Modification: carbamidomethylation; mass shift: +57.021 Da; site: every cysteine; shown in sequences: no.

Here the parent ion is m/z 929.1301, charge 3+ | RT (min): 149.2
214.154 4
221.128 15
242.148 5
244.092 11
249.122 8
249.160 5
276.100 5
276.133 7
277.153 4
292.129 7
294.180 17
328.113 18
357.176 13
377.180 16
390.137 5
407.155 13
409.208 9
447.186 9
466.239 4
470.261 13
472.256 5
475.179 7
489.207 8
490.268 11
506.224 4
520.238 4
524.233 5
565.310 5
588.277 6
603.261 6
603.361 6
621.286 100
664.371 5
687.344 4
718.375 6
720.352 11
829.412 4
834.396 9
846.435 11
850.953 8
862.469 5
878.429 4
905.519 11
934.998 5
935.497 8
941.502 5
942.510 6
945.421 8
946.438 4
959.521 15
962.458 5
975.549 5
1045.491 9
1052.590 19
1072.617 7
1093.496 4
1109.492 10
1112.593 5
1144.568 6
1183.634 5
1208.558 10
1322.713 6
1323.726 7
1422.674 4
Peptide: TFQLLDQIIYQDVVM(ox)QNVPDDFK
Certainty: 0.99
Molecular formula: C126H193N29O40S
Monoisotopic mass: 2784.3680 Da
Matched intensity: 73%
From protein: LLGL (MEDL_1869, A0A8S3PRL2)
Location: 366-388
Order taken from the database: T1-F2, L5-D6, Y10-Q11, D12-V13, F22-K23
Labelled peaks:
214.154 4 QL-CO internal
221.128 15 a2
242.148 5 QL internal
244.092 11 DQ internal
249.122 8 b2
249.160 5 none
276.100 5 M(ox)Q internal
276.133 7 FQ internal
277.153 4 y2-NH3
292.129 7 YQ internal
294.180 17 y2
328.113 18 PDD internal
357.176 13 LDQ internal
377.180 16 b3
390.137 5 none
407.155 13 YQD internal
409.208 9 y3
447.186 9 none
466.239 4 none
470.261 13 QLLD internal
472.256 5 b4-H2O
475.179 7 PDDF internal
489.207 8 none
490.268 11 b4
506.224 4 y4-H2O
520.238 4 IYQD internal
524.233 5 y4
565.310 5 none
588.277 6 none
603.261 6 none
603.361 6 none
621.286 100 y5
664.371 5 none
687.344 4 none
718.375 6 b6
720.352 11 y6
829.412 4 b7-NH3
834.396 9 y7
846.435 11 b7
850.953 8 none
862.469 5 none
878.429 4 none
905.519 11 none
934.998 5 none
935.497 8 none
941.502 5 b8-H2O
942.510 6 b8-H2O isotope
945.421 8 y8-NH3
946.438 4 none
959.521 15 b8
962.458 5 y8
975.549 5 none
1045.491 9 y9-CH4SO
1052.590 19 none
1072.617 7 b9
1093.496 4 none
1109.492 10 y9
1112.593 5 none
1144.568 6 y10-CH4SO
1183.634 5 none
1208.558 10 y10
1322.713 6 none
1323.726 7 none
1422.674 4 y12

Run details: Source species: Mytilus edulis. Digestion: trypsin. The instrument used was Q Exactive.